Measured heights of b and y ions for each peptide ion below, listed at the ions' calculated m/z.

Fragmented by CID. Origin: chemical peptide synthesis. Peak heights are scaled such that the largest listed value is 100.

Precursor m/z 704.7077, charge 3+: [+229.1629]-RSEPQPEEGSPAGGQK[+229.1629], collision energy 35
301.677 [6] = b3^2
350.203 [3] = b4^2
376.276 [16] = y1
386.271 [3] = b1
393.737 [44] = y6^2
414.232 [15] = b5^2
437.253 [4] = y7^2
462.759 [5] = b6^2
473.303 [3] = b2
504.334 [8] = y2
527.280 [30] = b7^2
530.285 [1] = y9^2
561.356 [16] = y3
591.801 [45] = b8^2
602.346 [18] = b3
618.377 [51] = y4
620.312 [28] = b9^2
643.333 [32] = y11^2
663.828 [100] = b10^2
689.414 [19] = y5
699.399 [2] = b4
712.354 [2] = b11^2
747.873 [32] = b12^2
755.889 [15] = y13^2
776.384 [17] = b13^2
786.467 [83] = y6
804.894 [7] = b14^2
827.457 [28] = b5
868.924 [5] = b15^2
873.499 [8] = y7
930.521 [28] = y8
1053.553 [4] = b7
1059.563 [9] = y9
1182.595 [6] = b8
1239.617 [3] = b9
1285.659 [10] = y11
1326.649 [17] = b10
1510.770 [2] = y13

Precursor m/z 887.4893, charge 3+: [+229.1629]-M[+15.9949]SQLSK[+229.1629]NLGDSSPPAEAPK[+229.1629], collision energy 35
376.276 [13] = y1
469.779 [80] = y7^2
473.328 [67] = y2
544.366 [33] = y3
673.408 [13] = y4
688.902 [20] = b8^2
744.445 [13] = y5
774.926 [93] = b10^2
818.442 [20] = b11^2
841.498 [27] = y6
861.958 [40] = b12^2
938.551 [100] = y7
978.544 [13] = y15^2
994.530 [13] = b15^2
1025.583 [13] = y8
1035.086 [7] = y16^2
1059.051 [40] = b16^2
1094.570 [33] = b17^2
1112.615 [80] = y9
1142.631 [13] = y18^2
1284.663 [7] = y11
1722.910 [13] = b12

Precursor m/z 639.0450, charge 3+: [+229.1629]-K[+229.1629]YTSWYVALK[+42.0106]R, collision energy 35
229.658 [2] = y3^2
294.218 [7] = b1^2
314.711 [4] = y5^2
345.224 [6] = y2
375.749 [12] = b2^2
426.273 [19] = b3^2
458.309 [12] = y3
469.789 [43] = b4^2
489.282 [8] = y7^2
529.346 [35] = y4
532.798 [3] = y8^2
562.829 [41] = b5^2
583.322 [4] = y9^2
587.428 [10] = b1
628.414 [38] = y5
644.361 [45] = b6^2
664.854 [2] = y10^2
693.895 [74] = b7^2
729.413 [100] = b8^2
750.491 [4] = b2
785.955 [25] = b9^2
791.477 [48] = y6
851.539 [5] = b3
871.008 [29] = b10^2
938.571 [6] = b4
977.557 [20] = y7
1064.589 [11] = y8
1124.651 [4] = b5
1165.636 [5] = y9
1287.714 [2] = b6
1328.700 [6] = y10
1386.782 [1] = b7
1457.819 [1] = b8
1570.903 [1] = b9

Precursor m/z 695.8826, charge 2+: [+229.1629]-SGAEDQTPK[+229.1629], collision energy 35
317.202 [6] = b1
374.224 [4] = b2
376.276 [13] = y1
445.261 [10] = b3
473.328 [89] = y2
574.376 [32] = y3
689.330 [100] = b5
702.435 [18] = y4
817.462 [33] = y5
918.437 [39] = b7
946.504 [9] = y6
1015.489 [2] = b8
1017.541 [4] = y7
1074.563 [7] = y8

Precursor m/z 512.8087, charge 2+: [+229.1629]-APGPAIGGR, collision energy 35
175.119 [4] = y1
285.672 [1] = y6^2
289.162 [2] = y3
301.207 [42] = b1
362.709 [2] = y8^2
398.260 [1] = b2
402.246 [3] = y4
455.282 [6] = b3
473.283 [3] = y5
570.336 [5] = y6
623.371 [15] = b5
627.357 [5] = y7
724.410 [100] = y8
736.456 [13] = b6
793.477 [4] = b7
850.498 [6] = b8

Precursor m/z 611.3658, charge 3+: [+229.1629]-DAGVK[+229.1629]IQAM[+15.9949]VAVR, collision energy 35
465.295 [50] = b5^2
585.866 [50] = b7^2
744.436 [100] = b10^2
779.955 [50] = b11^2
829.489 [50] = b12^2